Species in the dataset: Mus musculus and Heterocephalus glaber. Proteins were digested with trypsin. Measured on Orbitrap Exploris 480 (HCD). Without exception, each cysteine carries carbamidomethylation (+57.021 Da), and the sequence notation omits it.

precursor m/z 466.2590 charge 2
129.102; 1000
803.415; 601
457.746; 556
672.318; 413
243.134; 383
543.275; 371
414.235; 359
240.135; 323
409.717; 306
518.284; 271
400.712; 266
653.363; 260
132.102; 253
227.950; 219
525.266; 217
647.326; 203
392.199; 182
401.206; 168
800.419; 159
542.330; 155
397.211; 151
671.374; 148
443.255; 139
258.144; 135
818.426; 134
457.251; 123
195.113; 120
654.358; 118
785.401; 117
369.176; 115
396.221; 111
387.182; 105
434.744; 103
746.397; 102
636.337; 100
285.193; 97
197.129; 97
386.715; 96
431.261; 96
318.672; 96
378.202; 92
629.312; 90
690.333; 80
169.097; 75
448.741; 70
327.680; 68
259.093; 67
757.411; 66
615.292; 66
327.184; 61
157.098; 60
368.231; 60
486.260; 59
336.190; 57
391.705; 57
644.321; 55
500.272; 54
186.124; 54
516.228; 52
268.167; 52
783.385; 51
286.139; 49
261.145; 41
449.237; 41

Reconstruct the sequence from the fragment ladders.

Converting the precursor at m/z 466.2590 (2+) to neutral mass gives 930.503 Da.

Beginning at water plus a proton (19.018), read the y ions from the C-terminus:
y1 132.102: +113.084 = L/I
y2 261.145: +129.043 = E
y4 518.284: +257.139 = a gap consistent with E + K, or R + T
y5 647.326: +129.042 = E
y6 746.397: +99.071 = V
y7 803.415: +57.018 = G
Taking the last y ion from MH+ leaves 128.10 = K

For the b series, read from the N-terminus and start from a proton (1.007):
b2 186.124: +185.117 = a gap consistent with G + K
b3 285.193: +99.069 = V
b4 414.235: +129.042 = E
b5 542.330: +128.095 = K
b6 671.374: +129.044 = E
b7 800.419: +129.045 = E
Step from the final b ion to the whole peptide (MH+ - H2O): 113.08 = L/I

The matching sequence is KGVEKEEL, which has a calculated mass of 930.502 Da. Note that the steps do not separate L from I.

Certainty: 99%
Identified fragments: [(129.10, "internal-GV-28"), (132.10, "y1"), (157.10, "internal-GV"), (169.10, "b2-17"), (186.12, "b2"), (240.14, "internal-EK-18"), (243.13, "y2-18"), (258.14, "internal-EK"), (259.09, "internal-EE"), (261.15, "y2"), (268.17, "b3-17"), (285.19, "b3"), (286.14, "internal-GVE"), (327.18, "b6-18^2+"), (327.68, "b6-17^2+"), (336.19, "b6^2+"), (391.71, "b7-18^2+"), (392.20, "b7-17^2+"), (396.22, "b4-18"), (397.21, "b4-17"), (400.71, "b7^2+"), (414.24, "b4"), (457.25, "precursor-18^2+"), (457.75, "precursor-17^2+"), (486.26, "internal-VEKE"), (500.27, "y4-18"), (516.23, "internal-EKEE"), (518.28, "y4"), (542.33, "b5"), (629.31, "y5-18"), (647.33, "y5"), (653.36, "b6-18"), (671.37, "b6"), (746.40, "y6"), (783.39, "b7-17"), (785.40, "y7-18"), (800.42, "b7"), (803.42, "y7")]